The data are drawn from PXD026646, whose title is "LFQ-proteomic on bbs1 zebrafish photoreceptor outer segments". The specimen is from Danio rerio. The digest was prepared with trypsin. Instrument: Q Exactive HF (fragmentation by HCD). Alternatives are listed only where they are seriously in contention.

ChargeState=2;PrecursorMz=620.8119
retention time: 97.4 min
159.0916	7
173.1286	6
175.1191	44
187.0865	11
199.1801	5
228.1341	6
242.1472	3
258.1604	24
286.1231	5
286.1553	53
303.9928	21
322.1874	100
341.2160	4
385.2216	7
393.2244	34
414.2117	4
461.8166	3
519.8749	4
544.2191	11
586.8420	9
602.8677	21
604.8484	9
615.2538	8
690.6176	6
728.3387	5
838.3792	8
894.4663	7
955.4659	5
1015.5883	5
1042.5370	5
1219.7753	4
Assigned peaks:
- 175.1191: y1+
- 322.1874: y2+
- 393.2244: y3+
- 544.2191: y4+
- 615.2538: y5+
- 728.3387: y6+
- 955.4659: y8+
- 286.1553: b2+
- 385.2216: b3+
- 258.1604: a2+
- 228.1341: int. VQ
- 341.2160: int. VQL
- 414.2117: int. WVQ
- 159.0916: W immonium
Top candidate: VWVQLAC(+47.98)AFR, strong
Formula: C56H85N15O15S
Theoretical neutral mass: 1239.6070 Da
Explained intensity: 71%
Bonds covered: 8 of 9
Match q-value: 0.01
Order not shown by the fragments: V1-W2